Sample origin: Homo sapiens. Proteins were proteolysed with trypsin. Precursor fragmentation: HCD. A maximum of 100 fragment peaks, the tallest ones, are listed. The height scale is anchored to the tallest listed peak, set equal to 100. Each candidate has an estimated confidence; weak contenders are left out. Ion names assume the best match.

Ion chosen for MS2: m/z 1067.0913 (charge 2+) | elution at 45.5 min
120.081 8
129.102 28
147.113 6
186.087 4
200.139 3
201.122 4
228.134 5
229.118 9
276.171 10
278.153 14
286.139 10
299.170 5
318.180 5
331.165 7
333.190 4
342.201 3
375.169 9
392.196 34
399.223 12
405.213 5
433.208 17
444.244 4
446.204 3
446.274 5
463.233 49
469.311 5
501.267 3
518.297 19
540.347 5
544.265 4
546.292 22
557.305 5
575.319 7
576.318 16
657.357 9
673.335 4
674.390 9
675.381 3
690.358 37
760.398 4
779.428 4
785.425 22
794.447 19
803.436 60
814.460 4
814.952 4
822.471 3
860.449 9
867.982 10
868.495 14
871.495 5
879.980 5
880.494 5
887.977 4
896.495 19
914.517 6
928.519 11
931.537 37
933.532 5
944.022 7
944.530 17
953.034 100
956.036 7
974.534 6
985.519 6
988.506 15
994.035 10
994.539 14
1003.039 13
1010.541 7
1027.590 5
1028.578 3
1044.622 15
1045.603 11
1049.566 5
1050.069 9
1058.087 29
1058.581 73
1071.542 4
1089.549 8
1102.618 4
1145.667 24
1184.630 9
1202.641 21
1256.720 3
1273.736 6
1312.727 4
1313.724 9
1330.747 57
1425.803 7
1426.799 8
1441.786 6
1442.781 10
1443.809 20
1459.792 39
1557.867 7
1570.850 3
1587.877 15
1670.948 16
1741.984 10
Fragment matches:
| m/z | ion |
|---|---|
| 147.11 | y1 +K |
| 278.15 | y2 +M |
| 392.20 | y3 +N |
| 463.23 | y4 +A |
| 576.32 | y5 +I |
| 690.36 | y6 +N |
| 931.54 | y8 +KL |
| 1044.62 | y9 +I |
| 1145.67 | y10 +T |
| 1273.74 | y11 +Q |
| 1459.79 | y13 +EG |
| 1587.88 | y14 +K |
| 794.45 | y14^2 |
| 867.98 | y15^2 +F |
| 896.50 | y16^2 +G |
| 953.03 | y17^2 +L |
| 1010.54 | y18^2 +D |
| 229.12 | b2 +LD |
| 342.20 | b3 +L |
| 399.22 | b4 +G |
| 546.29 | b5 +F |
| 674.39 | b6 +K |
| 803.44 | b7 +E |
| 860.45 | b8 +G |
| 988.51 | b9 +Q |
| 1089.55 | b10 +T |
| 1202.64 | b11 +I |
| 1330.75 | b12 +K |
| 1443.81 | b13 +L |
| 1557.87 | b14 +N |
| 779.43 | b14^2 |
| 1670.95 | b15 +I |
| 1741.98 | b16 +A |
| 871.50 | b16^2 |
| 928.52 | b17^2 +N |
| 994.04 | b18^2 +M |
| 129.10 | y1-H2O |
| 375.17 | y3-NH3 |
| 446.20 | y4-NH3 |
| 673.34 | y6-NH3 |
| 914.52 | y8-NH3 |
| 1027.59 | y9-NH3 |
| 1441.79 | y13-H2O |
| 1570.85 | y14-NH3 |
| 887.98 | y16-NH3^2 |
| 944.02 | y17-H2O^2 |
| 944.53 | y17-NH3^2 |
| 657.36 | b6-NH3 |
| 785.43 | b7-H2O |
| 1071.54 | b10-H2O |
| 1184.63 | b11-H2O |
| 1312.73 | b12-H2O |
| 1425.80 | b13-H2O |
| 1426.80 | b13-NH3 |
| 985.52 | b18-NH3^2 |
| 201.12 | a2 |
| 518.30 | a5 |
| 1058.09 | precursor-H2O^2 |
| 1058.58 | precursor-NH3^2 |
| 186.09 | int GQ |
| 200.14 | int LN-CO |
| 228.13 | int LN |
| 276.17 | int FK |
| 286.14 | int DLG |
| 299.17 | int NIA |
| 318.18 | int LGF |
| 333.19 | int GFK |
| 405.21 | int FKE |
| 433.21 | int DLGF |
| 446.27 | int LGFK |
| 469.31 | int IKLN |
| 120.08 | imm(F) |
| 994.54 | b18^2+i |
| 1442.78 | y13-H2O+i |
Top candidate: LDLGFKEGQTIKLNIANMK (99%)
Mods: none
Chemical formula: C95H161N25O28S
Calculated monoisotopic mass: 2132.1664 Da
Precursor mass error: +0.8 ppm
Share of listed intensity explained: 88%
From protein: Adaptin ear-binding coat-associated protein 2 (NECAP2, Q9NVZ3)
Position in protein: 148-166
Taxon: Homo sapiens
Neutral mass: 2132.168 Da